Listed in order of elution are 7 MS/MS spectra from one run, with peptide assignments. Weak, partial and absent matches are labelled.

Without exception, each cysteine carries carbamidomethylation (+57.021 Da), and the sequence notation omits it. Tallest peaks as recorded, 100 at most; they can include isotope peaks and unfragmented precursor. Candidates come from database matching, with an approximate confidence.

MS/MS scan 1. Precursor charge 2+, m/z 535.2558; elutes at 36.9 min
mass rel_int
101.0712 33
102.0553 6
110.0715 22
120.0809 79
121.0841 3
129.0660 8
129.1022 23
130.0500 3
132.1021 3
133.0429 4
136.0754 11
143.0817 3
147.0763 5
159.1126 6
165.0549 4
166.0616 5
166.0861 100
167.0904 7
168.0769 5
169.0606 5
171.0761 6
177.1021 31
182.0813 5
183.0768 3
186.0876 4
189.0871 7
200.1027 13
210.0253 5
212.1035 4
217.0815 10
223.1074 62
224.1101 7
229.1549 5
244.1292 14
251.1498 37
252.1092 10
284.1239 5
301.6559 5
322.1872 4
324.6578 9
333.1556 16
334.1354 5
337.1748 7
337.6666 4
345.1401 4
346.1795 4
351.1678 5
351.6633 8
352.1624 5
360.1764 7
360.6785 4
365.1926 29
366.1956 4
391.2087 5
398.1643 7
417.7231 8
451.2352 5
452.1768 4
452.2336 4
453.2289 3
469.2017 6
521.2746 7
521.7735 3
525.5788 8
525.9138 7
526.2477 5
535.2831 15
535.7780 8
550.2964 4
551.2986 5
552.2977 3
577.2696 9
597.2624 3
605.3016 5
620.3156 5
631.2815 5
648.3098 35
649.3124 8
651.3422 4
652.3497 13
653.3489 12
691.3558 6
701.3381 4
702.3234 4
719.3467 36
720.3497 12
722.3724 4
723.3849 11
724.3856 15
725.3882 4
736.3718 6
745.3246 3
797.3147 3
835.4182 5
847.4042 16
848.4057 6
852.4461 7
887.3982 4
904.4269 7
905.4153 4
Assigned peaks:
166.0861	y1
223.1074	y2
351.1678	y3
251.1498	b2
365.1926	b3
577.2696	b5
648.3098	b6
324.6578	b6^2
719.3467	b7
360.1764	b7^2
847.4042	b8
904.4269	b9
333.1556	y3-H2O
334.1354	y3-NH3
631.2815	b6-NH3
701.3381	b7-H2O
702.3234	b7-NH3
351.6633	b7-NH3^2
887.3982	b9-NH3
620.3156	a6
691.3558	a7
526.2477	parent-H2O^2
143.0817	AA internal
186.0876	QG internal
200.1027	AQ internal
212.1035	NP internal
252.1092	HN internal
284.1239	PDA internal
398.1643	NPDA internal
101.0712	imm(Q)
110.0715	imm(H)
120.0809	imm(F)
121.0841	imm(F) M+1
167.0904	y1 M+1
224.1101	y2 M+1
352.1624	b7-NH3^2 M+1
360.6785	b7^2 M+1
366.1956	b3 M+1
649.3124	b6 M+1
720.3497	b7 M+1
848.4057	b8 M+1
Peptide call: LHNPDAAQGF (prob. 98%)

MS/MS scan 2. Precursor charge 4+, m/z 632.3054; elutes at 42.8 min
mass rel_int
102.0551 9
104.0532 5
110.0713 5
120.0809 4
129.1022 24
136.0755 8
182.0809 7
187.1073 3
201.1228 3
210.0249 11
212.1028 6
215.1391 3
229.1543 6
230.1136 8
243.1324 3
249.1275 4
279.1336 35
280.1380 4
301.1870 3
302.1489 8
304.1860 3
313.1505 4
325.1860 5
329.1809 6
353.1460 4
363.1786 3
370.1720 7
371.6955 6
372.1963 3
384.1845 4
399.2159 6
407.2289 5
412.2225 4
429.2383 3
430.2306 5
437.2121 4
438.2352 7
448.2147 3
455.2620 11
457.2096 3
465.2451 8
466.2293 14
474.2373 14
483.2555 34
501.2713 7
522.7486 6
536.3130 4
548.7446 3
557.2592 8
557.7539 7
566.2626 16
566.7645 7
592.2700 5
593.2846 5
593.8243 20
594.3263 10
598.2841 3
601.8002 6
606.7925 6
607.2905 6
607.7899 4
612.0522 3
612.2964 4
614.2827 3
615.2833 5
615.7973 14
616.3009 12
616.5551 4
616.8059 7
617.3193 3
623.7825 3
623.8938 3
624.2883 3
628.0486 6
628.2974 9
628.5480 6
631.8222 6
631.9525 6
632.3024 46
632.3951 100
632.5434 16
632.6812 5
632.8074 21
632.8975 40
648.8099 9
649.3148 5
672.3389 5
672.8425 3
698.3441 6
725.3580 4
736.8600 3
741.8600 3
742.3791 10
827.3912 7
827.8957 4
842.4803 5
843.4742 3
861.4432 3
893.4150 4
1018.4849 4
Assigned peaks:
182.0809	y1
279.1336	y2
407.2289	y3
592.2700	y9^2
648.8099	y10^2
698.3441	y11^2
741.8600	y12^2
827.3912	y14^2
742.3791	b6
371.6955	b6^2
437.2121	b7^2
522.7486	b9^2
566.2626	b10^2
615.7973	b11^2
672.3389	b12^2
736.8600	b13^2
861.4432	y7-CH4SO
616.8059	y10-CH4SO^2
249.1275	b4-NH3^2
725.3580	b6-NH3
363.1786	b6-NH3^2
457.2096	b8-NH3^2
557.2592	b10-H2O^2
557.7539	b10-NH3^2
606.7925	b11-H2O^2
607.2905	b11-NH3^2
616.3009	parent-CH4SO^4
628.0486	parent-NH3^4
632.3024	parent^4
102.0551	imm(E)
104.0532	imm(M)
136.0755	imm(Y)
280.1380	y2 M+1
372.1963	b6^2 M+1
566.7645	b10^2 M+1
607.7899	b11-NH3^2 M+1
616.5551	parent-CH4SO^4 M+1
628.2974	parent-NH3^4 M+1
628.5480	parent-NH3^4 M+2
649.3148	y10^2 M+1
672.8425	b12^2 M+1
827.8957	y14^2 M+1
Peptide call: KNRDVEMGNSVIEENEM[Oxidation]KKPY (prob. 99%)

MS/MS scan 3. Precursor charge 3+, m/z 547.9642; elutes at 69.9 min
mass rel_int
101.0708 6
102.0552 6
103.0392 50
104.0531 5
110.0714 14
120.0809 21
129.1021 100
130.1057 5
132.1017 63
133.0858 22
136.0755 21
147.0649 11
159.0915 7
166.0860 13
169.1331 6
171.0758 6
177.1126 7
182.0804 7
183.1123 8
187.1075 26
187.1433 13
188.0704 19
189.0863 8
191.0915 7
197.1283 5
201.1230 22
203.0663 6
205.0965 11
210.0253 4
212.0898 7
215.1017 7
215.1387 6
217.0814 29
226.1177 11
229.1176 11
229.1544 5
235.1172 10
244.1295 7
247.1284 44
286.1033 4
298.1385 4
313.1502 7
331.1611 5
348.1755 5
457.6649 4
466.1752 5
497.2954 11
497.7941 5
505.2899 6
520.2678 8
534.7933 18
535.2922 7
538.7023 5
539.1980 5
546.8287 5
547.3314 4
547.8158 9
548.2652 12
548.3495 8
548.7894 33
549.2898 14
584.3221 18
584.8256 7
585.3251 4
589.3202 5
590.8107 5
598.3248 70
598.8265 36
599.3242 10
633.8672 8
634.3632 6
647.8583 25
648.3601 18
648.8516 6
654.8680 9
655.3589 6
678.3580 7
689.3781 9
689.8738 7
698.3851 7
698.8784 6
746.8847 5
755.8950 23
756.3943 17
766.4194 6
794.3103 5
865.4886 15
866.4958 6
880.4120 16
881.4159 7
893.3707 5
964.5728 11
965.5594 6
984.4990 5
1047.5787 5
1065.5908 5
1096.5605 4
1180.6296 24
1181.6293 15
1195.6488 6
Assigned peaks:
132.1017	y1
247.1284	y2
348.1755	y3
203.0663	b2
331.1611	b3
166.0860	b3^2
1195.6488	b11
598.3248	b11^2
647.8583	b12^2
698.3851	b13^2
755.8950	b14^2
229.1176	y2-H2O
313.1502	b3-H2O
589.3202	b11-H2O^2
689.3781	b13-H2O^2
746.8847	b14-H2O^2
101.0708	imm(Q)
598.8265	b11^2 M+1
599.3242	b11^2 M+2
648.3601	b12^2 M+1
689.8738	b13-H2O^2 M+1
756.3943	b14^2 M+1
Peptide call: SDKPVQDRGLVVTDL (prob. 98%)

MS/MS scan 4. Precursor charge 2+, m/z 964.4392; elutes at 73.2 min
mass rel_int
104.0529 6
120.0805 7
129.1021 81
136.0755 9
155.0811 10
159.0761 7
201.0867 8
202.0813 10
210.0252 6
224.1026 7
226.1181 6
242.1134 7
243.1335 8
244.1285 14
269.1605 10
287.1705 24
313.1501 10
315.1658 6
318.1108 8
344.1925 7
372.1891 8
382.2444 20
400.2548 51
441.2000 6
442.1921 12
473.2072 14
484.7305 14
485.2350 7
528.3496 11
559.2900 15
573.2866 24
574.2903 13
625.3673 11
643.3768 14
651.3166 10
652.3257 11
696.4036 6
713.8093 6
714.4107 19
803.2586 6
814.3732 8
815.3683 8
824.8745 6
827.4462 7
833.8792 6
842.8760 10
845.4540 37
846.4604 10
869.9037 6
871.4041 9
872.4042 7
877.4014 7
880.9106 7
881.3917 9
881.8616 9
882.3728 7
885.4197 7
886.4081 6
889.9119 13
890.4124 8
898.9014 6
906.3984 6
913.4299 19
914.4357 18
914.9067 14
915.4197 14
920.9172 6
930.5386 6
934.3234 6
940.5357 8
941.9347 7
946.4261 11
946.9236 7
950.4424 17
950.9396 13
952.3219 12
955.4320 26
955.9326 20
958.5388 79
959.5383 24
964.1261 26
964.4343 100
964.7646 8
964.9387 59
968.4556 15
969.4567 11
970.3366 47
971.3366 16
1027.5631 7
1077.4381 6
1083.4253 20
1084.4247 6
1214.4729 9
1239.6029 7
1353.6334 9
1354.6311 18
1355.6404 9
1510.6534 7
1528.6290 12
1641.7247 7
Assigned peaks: -
Peptide call: unidentified

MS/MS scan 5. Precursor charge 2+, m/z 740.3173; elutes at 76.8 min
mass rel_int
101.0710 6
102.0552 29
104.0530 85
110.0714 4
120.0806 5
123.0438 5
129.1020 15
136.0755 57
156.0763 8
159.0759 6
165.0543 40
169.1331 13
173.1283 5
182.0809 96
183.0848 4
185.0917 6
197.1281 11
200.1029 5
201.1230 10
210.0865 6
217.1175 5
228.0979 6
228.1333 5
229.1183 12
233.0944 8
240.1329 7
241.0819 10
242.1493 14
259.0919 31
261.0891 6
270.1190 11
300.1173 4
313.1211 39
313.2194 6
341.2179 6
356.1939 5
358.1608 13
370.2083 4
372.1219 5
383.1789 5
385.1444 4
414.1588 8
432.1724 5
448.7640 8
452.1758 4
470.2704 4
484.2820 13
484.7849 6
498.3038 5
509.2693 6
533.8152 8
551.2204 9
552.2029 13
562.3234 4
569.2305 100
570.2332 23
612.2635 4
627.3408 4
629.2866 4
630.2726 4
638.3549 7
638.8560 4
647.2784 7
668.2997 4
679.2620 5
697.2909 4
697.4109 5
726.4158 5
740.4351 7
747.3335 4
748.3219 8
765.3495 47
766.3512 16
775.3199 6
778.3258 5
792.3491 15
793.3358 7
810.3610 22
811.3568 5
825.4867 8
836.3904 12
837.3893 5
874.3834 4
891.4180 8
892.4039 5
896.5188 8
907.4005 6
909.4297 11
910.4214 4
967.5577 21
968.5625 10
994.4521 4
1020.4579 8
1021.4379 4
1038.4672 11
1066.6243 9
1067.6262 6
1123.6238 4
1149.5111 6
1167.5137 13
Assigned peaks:
182.0809	y1
313.1211	y2
201.1230	b2
810.3610	b8
909.4297	b9
1038.4672	b10
1167.5137	b11
240.1329	b3-H2O
629.2866	b7-H2O
630.2726	b7-NH3
792.3491	b8-H2O
793.3358	b8-NH3
891.4180	b9-H2O
892.4039	b9-NH3
1020.4579	b10-H2O
1021.4379	b10-NH3
1149.5111	b11-H2O
173.1283	a2
358.1608	VEE internal
452.1758	SSNY internal
102.0552	imm(E)
104.0530	imm(M)
136.0755	imm(Y)
183.0848	y1 M+1
Peptide call: LSGTSSNYVEEMY (prob. 98%)
Probably co-isolated: AGLVEKVQAAVGTSAAPVPSDNH (3+, m/z 740.05): y1 156.0763, b3 242.1493, y2 270.1190, b4 341.2179, y3 385.1444, y5 569.2305, y6 668.2997, y7 765.3495, b8 825.4867, y8 836.3904, b9 896.5188, b10 967.5577, y10 994.4521, b11 1066.6243

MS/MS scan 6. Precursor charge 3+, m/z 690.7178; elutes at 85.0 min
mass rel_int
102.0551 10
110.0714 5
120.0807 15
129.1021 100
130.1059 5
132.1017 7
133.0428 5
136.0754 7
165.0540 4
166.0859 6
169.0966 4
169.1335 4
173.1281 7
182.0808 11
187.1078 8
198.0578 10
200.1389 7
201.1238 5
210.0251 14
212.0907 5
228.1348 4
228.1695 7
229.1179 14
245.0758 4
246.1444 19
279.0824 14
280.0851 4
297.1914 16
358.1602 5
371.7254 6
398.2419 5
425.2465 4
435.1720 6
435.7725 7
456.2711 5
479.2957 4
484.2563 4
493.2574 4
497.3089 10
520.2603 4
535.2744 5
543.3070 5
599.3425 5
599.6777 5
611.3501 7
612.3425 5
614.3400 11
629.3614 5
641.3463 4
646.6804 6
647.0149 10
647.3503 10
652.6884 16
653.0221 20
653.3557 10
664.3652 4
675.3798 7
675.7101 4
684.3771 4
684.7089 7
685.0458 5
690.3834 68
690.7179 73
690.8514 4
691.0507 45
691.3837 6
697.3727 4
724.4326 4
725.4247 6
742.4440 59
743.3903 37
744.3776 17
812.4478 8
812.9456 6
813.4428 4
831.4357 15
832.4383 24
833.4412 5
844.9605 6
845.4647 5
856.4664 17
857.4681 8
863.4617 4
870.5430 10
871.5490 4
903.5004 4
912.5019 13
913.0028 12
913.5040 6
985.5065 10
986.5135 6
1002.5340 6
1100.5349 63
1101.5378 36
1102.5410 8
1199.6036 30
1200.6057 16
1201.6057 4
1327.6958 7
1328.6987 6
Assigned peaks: -
Peptide call: unassigned
Seems to contain ions of: RWLSAEIEDVKPAKTVNI (3+, m/z 690.38): y1 132.1017, y2 246.1444, b3 456.2711, b4 543.3070, b5 614.3400, y7 742.4440, b7 856.4664, y8 870.5430, b8 985.5065, b9 1100.5349, b10 1199.6036, b11 1327.6958

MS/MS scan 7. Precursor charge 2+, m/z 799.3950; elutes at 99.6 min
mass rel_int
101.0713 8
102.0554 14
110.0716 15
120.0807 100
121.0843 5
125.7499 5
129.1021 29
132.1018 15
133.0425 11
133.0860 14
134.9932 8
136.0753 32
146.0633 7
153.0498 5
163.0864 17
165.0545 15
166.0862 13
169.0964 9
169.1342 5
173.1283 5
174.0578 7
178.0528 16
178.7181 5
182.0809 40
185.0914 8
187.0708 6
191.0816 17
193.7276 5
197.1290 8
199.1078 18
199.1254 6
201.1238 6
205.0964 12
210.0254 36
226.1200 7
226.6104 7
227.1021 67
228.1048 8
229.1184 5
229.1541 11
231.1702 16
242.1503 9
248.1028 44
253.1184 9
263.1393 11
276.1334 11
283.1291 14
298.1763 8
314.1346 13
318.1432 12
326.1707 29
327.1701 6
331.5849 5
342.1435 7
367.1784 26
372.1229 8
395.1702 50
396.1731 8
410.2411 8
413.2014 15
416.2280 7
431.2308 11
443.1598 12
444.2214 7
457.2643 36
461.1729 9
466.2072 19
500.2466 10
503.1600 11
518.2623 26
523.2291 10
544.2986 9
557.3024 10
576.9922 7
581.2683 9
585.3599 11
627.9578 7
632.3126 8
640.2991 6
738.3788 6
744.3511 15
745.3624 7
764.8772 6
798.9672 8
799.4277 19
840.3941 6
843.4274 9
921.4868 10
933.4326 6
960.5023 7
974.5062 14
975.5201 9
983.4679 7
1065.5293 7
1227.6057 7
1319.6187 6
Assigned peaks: -
Peptide call: none found

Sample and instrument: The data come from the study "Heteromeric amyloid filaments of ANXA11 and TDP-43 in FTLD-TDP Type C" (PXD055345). Sample organism: Homo sapiens. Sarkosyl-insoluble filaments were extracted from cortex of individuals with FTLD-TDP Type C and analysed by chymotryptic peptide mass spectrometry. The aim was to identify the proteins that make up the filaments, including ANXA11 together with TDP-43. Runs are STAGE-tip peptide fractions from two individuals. Enzyme: chymotrypsin. MS/MS on Q Exactive Plus, fragmentation by HCD.